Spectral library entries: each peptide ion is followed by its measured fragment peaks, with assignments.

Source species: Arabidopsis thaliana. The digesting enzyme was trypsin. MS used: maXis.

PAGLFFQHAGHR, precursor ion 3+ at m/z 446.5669
207.032;116
213.095;43
221.084;38
226.117;39 "b3"
244.094;58
255.145;69
258.146;42
261.159;46
266.124;59 "internal HAG"
310.181;39
312.171;41
316.139;36
324.986;207
338.199;57
341.016;1000
343.016;249
343.196;50
359.026;273
369.200;151 "y3"
372.183;40
397.179;39
399.258;56
401.177;36
436.744;38
440.238;300 "y4"
444.255;162
444.743;52
448.241;90
458.273;52
500.242;56 "y8++"
566.255;48
577.294;238 "y5"
631.370;50
688.327;61 "y6-NH3"
705.356;142 "y6"
714.402;49
835.404;59 "y7-NH3"
852.417;113 "y7"
853.438;49
999.486;104 "y8"
Match probability: 99%

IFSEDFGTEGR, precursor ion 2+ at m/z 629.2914
232.141;142 "y2"
233.163;189 "a2"
235.112;76
241.151;207
253.093;63
269.150;216
288.154;67
314.170;69
330.187;69
334.137;61
344.151;64 "y3-NH3"
349.163;62
366.176;92
373.208;73
385.208;78
398.192;380
404.210;76
472.247;65
483.239;78
519.250;143 "y5"
557.297;100
627.379;277
631.317;115
632.352;65
666.323;417 "y6"
716.344;70
731.401;135
781.348;296 "y7"
784.460;108
807.423;132
846.432;136
905.415;80
910.386;76 "y8"
911.401;93
936.467;63
979.416;65 "y9-H2O"
997.420;1000 "y9"
1048.516;120
1071.583;100
1144.487;237 "y10"
Match probability: 99%

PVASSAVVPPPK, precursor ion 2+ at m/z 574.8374
235.125;72
244.163;58 "y2"
258.146;86 "internal VAS"
268.166;73 "b3"
296.133;53
299.138;58
310.167;55
314.144;88
323.208;57 "y3-H2O"
326.113;58
327.164;53
339.164;111
341.218;379 "y3"
355.069;74
355.195;89 "b4"
371.187;54
399.231;60
412.184;55
416.214;92
416.249;125
438.270;1000 "y4"
439.197;80
442.234;89 "b5"
468.219;63
490.266;52
513.268;85 "b6"
531.301;52
553.299;65
555.325;81
557.287;57
564.266;90
612.337;128 "b7"
630.317;59
690.343;73
705.380;56
753.313;53
781.415;86
842.395;137
870.397;63
881.508;81 "y9"
Match probability: 99%